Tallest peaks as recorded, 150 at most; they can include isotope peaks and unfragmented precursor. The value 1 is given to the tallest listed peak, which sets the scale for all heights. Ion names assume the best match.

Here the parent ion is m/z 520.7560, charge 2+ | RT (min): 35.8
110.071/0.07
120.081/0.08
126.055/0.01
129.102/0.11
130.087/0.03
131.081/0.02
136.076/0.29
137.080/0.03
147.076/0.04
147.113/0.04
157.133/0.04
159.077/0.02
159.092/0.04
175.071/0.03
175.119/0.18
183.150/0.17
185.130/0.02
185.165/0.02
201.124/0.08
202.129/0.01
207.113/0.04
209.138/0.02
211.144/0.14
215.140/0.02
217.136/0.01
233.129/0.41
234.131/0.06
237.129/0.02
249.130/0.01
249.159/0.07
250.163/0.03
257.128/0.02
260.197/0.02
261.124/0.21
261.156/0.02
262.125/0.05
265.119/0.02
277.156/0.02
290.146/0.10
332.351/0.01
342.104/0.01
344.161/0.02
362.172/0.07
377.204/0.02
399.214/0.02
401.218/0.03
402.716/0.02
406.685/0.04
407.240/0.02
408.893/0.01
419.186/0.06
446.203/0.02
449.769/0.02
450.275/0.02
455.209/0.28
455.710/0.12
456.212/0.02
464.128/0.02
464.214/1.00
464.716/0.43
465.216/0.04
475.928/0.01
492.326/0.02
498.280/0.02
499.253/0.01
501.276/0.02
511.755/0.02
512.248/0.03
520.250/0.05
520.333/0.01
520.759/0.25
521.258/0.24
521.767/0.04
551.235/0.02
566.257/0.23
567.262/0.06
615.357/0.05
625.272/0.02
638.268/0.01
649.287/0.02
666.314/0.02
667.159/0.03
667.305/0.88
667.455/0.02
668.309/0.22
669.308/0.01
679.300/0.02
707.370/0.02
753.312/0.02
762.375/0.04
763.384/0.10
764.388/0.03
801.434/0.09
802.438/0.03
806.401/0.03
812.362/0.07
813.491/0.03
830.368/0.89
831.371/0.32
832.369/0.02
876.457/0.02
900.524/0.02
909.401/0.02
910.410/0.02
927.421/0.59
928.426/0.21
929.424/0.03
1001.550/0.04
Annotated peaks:
y1 +R 175.119
y2 +D 290.146
y3 +E 419.186
y4 +F 566.257
y5 +T 667.305
y6 +Y 830.368
y7 +P 927.421
y7^2 464.214
b2 +IP 211.144
y6-H2O 812.362
y6-H2O^2 406.685
y7-H2O^2 455.209
a2 183.150
precursor-H2O^2 511.755
precursor-NH3^2 512.248
precursor^2 520.759
int PY-CO 233.129
int PY 261.124
int YT 265.119
int PYT-H2O 344.161
int PYT 362.172
int PYTFED 753.312
imm(F) 120.081
imm(Y) 136.076
imm(Y) isotope 137.080
int PY-CO isotope 234.131
int PY isotope 262.125
y7-H2O^2 isotope 455.710
y7-H2O^2 2nd isotope 456.212
y7^2 isotope 464.716
y7^2 2nd isotope 465.216
precursor^2 isotope 521.258
y4 isotope 567.262
y5 isotope 668.309
y5 2nd isotope 669.308
y6 isotope 831.371
y6 2nd isotope 832.369
y7 isotope 928.426
y7 2nd isotope 929.424
Best candidate: IPYTFEDR
Estimated probability: 99%
PTMs: none; Matched intensity: 80%; Backbone bonds with an ion: 7 of 7; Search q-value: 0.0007; Protein match: Serine hydroxymethyltransferase, mitochondrial (Shmt2, Q9CZN7); Precursor neutral mass: 1039.497 Da; Stretches of unproven order: none

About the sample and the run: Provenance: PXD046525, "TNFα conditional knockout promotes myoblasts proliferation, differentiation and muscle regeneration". Sample from Mus musculus. Sample details: material: primary myoblasts; genotype: floxed control (Tnf flox); time: 2 days differentiation; extract: cytoplasmic protein fraction. The digesting enzyme was trypsin. MS/MS on Orbitrap Exploris 480, fragmentation by HCD.